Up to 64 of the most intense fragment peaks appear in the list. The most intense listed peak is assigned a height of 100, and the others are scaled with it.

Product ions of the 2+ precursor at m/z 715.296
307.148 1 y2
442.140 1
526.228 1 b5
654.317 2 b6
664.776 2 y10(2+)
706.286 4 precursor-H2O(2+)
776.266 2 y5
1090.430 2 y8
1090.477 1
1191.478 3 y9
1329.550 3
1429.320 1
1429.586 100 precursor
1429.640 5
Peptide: THTGEKPY[Phospho]EC[Carbamidomethyl]K - 90%
Elemental formula: C57H89N16O23PS; Calculated mass: 1428.5745 Da; Cleavages seen: 6 of 10

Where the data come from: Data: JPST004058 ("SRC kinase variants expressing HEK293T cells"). Species of origin: Homo sapiens. Recorded for this sample: strain: HEK293T; material: cell lysate; extract: TiO2 phosphopeptide enrichment. Peptides were generated by digestion with trypsin.